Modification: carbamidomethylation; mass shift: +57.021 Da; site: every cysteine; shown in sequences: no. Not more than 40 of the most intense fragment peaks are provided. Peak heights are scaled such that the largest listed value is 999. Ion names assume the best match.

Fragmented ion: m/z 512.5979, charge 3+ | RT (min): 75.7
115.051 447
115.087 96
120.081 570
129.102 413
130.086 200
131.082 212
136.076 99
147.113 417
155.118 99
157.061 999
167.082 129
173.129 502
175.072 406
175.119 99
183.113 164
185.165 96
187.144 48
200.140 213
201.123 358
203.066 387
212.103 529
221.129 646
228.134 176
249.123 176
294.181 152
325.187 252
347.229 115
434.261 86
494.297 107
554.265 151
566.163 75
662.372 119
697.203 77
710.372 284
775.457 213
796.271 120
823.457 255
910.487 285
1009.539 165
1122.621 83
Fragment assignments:
immonium F 120.081
y1-H2O 129.102
y1-NH3 130.086
y1 147.113
a2 175.072
b2 203.066
y2 294.181
int PNL 325.187
y4 554.265
y8 1009.539
y9 1122.621
Top candidate: SDPNLVDKIEMFK
Probability correct: 99%
Competing matches: none
Modified residues: none; Monoisotopic mass: 1534.7701 Da; Precursor error: +1.1 ppm; Bond coverage: 6 of 12; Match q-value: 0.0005; Precursor neutral mass: 1534.772 Da

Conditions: Digestion of the proteins employed trypsin. Acquisition was done on Q Exactive.